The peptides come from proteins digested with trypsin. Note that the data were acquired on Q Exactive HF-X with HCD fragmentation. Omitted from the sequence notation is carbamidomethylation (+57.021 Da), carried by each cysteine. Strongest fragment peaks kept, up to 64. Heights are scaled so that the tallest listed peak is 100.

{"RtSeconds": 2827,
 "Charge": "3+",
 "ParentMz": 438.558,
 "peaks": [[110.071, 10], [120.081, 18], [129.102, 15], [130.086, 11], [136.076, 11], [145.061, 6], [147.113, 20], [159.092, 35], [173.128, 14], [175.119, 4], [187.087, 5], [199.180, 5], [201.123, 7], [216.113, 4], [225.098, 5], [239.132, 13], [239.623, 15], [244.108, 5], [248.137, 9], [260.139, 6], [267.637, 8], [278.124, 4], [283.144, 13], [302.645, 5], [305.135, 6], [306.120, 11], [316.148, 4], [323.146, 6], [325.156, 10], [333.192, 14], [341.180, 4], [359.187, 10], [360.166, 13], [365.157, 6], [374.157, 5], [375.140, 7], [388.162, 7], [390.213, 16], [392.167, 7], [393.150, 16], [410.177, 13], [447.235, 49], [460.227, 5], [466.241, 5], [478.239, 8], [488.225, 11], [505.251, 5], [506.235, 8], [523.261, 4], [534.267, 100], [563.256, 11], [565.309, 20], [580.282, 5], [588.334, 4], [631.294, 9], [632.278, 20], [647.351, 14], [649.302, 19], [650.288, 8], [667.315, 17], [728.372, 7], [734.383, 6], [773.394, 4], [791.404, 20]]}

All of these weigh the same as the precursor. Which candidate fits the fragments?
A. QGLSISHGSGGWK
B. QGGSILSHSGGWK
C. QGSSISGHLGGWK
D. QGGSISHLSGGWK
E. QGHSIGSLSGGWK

QGHSIGSLSGGWK, choice E. The number of matched b and y ions is 6 for A, 6 for B, 4 for C, 8 for D and 14 for E.

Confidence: almost certain, 99%
Annotated peaks:
ion	m/z
y5	534.267
y4	447.235
immonium W	159.092
y1	147.113
y8	791.404
b7-H2O	649.302
b7	667.315
y3	390.213
b4-NH3	393.150
y1-H2O	129.102
y2	333.192
internal SI-CO	173.128
y6	647.351
b4	410.177
b6-NH3	563.256
b3-NH3	306.120
y1-NH3	130.086
immonium H	110.071
b7-H2O++	325.156
b5-NH3	506.235
b7-NH3	650.288
y5++	267.637
internal SGGW	388.162
b4-H2O	392.167
internal SI	201.123
internal GS	145.061
y7	734.383
b3	323.146
b3-H2O	305.135
internal GW	244.108
b6	580.282
internal HS	225.098
b5-H2O	505.251
y8-H2O	773.394
b5	523.261
internal GW-CO	216.113